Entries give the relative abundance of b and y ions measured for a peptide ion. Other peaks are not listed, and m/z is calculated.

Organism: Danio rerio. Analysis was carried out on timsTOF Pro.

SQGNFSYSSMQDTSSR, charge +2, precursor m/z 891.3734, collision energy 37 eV
216.098 / 86 [b2]
262.151 / 73 [y2]
273.119 / 62 [b3]
349.183 / 100 [y3]
387.162 / 44 [b4]
450.231 / 45 [y4]
534.231 / 69 [b5]
565.258 / 73 [y5]
621.263 / 66 [b6]
693.316 / 41 [y6]
784.326 / 73 [b7]
824.357 / 55 [y7]
871.358 / 38 [b8]
911.389 / 28 [y8]
958.390 / 20 [b9]
998.421 / 84 [y9]
1161.484 / 14 [y10]
1248.516 / 39 [y11]

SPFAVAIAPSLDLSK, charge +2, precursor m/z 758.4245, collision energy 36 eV
332.160 / 58 [b3]
403.198 / 98 [b4]
462.256 / 80 [y4]
502.266 / 48 [b5]
573.303 / 40 [b6]
686.387 / 68 [b7]
757.424 / 64 [b8]
759.425 / 100 [y7]
830.462 / 66 [y8]
943.546 / 22 [y9]
1014.583 / 38 [y10]
1113.651 / 48 [y11]
1184.688 / 66 [y12]
1331.757 / 50 [y13]

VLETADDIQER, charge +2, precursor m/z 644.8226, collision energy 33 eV
304.162 / 28 [y2]
342.202 / 20 [b3]
432.220 / 43 [y3]
443.250 / 36 [b4]
514.287 / 18 [b5]
545.304 / 8 [y4]
629.314 / 16 [b6]
660.331 / 100 [y5]
744.341 / 10 [b7]
775.358 / 26 [y6]
846.395 / 11 [y7]
947.443 / 55 [y8]
1076.485 / 39 [y9]
1189.570 / 27 [y10]

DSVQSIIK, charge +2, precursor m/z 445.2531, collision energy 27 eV
203.066 / 12 [b2]
260.197 / 21 [y2]
373.281 / 20 [y3]
430.193 / 9 [b4]
460.313 / 100 [y4]
517.225 / 7 [b5]
588.372 / 56 [y5]
687.440 / 21 [y6]
774.472 / 7 [y7]

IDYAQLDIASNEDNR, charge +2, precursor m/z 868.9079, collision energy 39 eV
229.118 / 37 [b2]
289.162 / 35 [y2]
392.182 / 74 [b3]
404.189 / 39 [y3]
463.219 / 48 [b4]
533.231 / 35 [y4]
591.277 / 39 [b5]
647.274 / 34 [y5]
704.361 / 24 [b6]
734.306 / 53 [y6]
805.344 / 100 [y7]
819.388 / 26 [b7]
918.428 / 15 [y8]
932.472 / 48 [b8]
1033.454 / 18 [y9]
1146.539 / 26 [y10]
1274.597 / 38 [y11]
1345.634 / 9 [y12]